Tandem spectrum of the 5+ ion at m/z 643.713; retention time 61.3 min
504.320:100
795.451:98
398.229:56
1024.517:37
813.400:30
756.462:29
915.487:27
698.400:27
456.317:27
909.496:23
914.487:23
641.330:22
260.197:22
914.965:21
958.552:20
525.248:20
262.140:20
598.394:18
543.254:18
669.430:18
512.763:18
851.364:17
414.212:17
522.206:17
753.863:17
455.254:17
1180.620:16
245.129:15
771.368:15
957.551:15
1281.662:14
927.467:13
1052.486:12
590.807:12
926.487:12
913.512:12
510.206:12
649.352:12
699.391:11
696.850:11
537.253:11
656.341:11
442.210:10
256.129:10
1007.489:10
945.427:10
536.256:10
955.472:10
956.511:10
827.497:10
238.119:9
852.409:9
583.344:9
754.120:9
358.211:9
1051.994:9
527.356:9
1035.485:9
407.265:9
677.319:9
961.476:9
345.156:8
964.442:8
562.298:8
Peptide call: C(+71.04)DKTTPTGWTLDQC(+71.04)IQTGVDNPGHPFIK
Reliability: 90%
Mods: propionamide on C1 and propionamide on C14 | Elemental formula: C140H216N38O45S2 | Calculated monoisotopic mass: 3213.5223 Da | Share of listed intensity explained: 51% | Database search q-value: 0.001 | Taxon: Homo sapiens | Residues the ladder does not order: C1-Q16, G23-H24, I27-K28
Ion assignments:
504.320	y4
795.451	y7
398.229	y7++
1024.517	y9
698.400	y6
909.496	y8
641.330	y12++
260.197	y2
543.254	int PTGWT
512.763	y9++
455.254	y8++
1180.620	y11
245.129	int PF
1281.662	y12
590.807	y11++
696.850	y13-NH3++
656.341	int PTGWTL
442.210	int PTGW
256.129	int PTG
1007.489	y9-NH3
238.119	int PTG-H2O
358.211	int PFI
407.265	y3
961.476	y17-H2O++
345.156	int TGW
562.298	y10++

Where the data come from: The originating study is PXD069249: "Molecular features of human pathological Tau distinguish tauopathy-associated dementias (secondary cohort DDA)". Organism of origin: Homo sapiens. The sample: material: brain tissue, Brodmann area 39; extract: sarkosyl-insoluble fraction; clinical group: progressive supranuclear palsy. Proteolysis was carried out with trypsin. Spectra were recorded on Q Exactive HF using HCD fragmentation.